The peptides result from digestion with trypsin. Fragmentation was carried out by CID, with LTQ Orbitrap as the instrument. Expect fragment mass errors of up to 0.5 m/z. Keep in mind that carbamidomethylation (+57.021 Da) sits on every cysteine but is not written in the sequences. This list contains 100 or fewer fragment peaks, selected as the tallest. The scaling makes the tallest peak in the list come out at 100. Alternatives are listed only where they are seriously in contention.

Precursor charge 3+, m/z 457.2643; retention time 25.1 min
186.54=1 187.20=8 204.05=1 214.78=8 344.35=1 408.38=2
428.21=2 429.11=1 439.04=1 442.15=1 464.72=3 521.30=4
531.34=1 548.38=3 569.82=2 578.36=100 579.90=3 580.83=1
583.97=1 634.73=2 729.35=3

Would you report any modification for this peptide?
No, there is none to report.

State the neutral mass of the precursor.
1368.771 Da, where the mass equals 3 times (m/z − 1.00728).

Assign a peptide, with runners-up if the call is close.
1. TINLLQRPTEGK	0.99

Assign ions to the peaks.
- 408.38: y7^2+
- 464.72: y8^2+
- 521.30: y9^2+
- 578.36: y10^2+
- 634.73: y11^2+

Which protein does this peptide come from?
D-methionine transport system ATP-binding protein (C8U37_11721, A0A2T5IF30), residues 51 to 62.